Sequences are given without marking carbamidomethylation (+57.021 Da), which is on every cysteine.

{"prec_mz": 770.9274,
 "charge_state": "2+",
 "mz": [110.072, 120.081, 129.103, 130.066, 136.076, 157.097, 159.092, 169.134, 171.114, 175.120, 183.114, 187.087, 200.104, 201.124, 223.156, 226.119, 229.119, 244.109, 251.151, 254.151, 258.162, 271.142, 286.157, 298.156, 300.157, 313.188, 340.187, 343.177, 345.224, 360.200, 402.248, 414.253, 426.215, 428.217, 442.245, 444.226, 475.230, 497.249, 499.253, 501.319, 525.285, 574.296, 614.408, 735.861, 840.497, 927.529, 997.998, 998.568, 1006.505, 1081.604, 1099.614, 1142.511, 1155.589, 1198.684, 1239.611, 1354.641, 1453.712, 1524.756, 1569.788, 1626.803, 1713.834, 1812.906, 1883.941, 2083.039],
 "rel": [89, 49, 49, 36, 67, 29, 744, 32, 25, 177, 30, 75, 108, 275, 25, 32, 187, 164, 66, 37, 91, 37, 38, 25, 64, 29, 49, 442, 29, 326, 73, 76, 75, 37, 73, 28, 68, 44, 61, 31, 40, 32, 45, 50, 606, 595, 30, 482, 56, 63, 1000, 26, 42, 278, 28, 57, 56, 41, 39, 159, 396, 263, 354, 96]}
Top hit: VGWVTASPELVGAVR
Certainty: 99%
Competing matches: none
Modifications: none | Chemical formula: C70H113N19O20 | Monoisotopic mass: 1539.8409 Da | Error: -0.4 ppm | Matched intensity: 62% | Bond coverage: 10 of 14 | Neutral mass: 1539.840 Da
Fragment assignments: 129.103 a2, 157.097 b2, 159.092 immonium W, 171.114 int AV, 175.120 y1, 183.114 int VT-H2O, 201.124 int VT, 244.109 int GW, 258.162 int WV-CO, 286.157 int WV, 340.187 int PEL, 343.177 b3, 345.224 y3, 402.248 y4, 414.253 a4, 442.245 b4, 444.226 int GWVT, 501.319 y5, 525.285 b5-H2O, 840.497 y8, 927.529 y9, 998.568 y10, 1081.604 y11-H2O, 1099.614 y11, 1198.684 y12

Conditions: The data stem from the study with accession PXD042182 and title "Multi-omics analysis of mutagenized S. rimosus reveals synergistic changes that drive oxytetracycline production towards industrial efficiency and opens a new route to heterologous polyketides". The sample analysed here came from Streptomyces rimosus subsp. rimosus. Digested with trypsin. The mass spectrometer was Q Exactive HF. Fragment m/z values are singly charged equivalents where a charge could be assigned, and as recorded otherwise.